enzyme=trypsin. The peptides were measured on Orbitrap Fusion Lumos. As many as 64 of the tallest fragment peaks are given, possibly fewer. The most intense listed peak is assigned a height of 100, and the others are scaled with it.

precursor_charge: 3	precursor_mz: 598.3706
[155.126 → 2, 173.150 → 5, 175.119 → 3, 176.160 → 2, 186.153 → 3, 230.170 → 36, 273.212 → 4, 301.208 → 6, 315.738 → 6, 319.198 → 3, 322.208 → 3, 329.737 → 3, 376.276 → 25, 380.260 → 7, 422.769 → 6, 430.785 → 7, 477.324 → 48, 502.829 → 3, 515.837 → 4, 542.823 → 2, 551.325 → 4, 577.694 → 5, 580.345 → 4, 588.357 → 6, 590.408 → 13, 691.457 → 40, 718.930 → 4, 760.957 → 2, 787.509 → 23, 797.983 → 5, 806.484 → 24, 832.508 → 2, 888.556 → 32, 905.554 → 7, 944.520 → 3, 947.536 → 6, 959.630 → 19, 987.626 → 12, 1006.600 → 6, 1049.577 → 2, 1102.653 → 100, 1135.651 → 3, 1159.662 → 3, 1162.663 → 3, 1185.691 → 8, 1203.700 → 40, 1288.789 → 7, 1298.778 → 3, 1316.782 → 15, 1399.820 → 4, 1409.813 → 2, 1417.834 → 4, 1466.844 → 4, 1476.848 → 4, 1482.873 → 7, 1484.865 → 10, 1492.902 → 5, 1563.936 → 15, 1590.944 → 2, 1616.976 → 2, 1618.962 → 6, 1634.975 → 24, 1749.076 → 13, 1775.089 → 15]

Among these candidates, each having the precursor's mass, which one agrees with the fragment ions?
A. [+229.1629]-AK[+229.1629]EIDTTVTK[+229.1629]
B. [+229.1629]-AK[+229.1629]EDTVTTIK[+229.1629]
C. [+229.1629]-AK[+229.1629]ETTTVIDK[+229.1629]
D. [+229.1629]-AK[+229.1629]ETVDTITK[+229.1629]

D
How many b and y ions does each candidate match? 10 for A, 12 for B, 10 for C and 18 for D.

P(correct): 99%
Matched peaks: 230.170 is whole tag, 273.212 is a1, 301.208 is b1, 329.737 is b2 2+, 376.276 is y1, 477.324 is y2, 542.823 is b6-H2O 2+, 588.357 is internal K[+229.1629]ET, 590.408 is y3, 691.457 is y4, 787.509 is b3, 806.484 is y5, 888.556 is b4, 905.554 is y6, 959.630 is a5, 987.626 is b5, 1006.600 is y7, 1102.653 is b6, 1135.651 is y8, 1185.691 is b7-H2O, 1203.700 is b7, 1288.789 is a8, 1298.778 is b8-H2O, 1316.782 is b8, 1399.820 is b9-H2O, 1417.834 is b9, 1492.902 is y9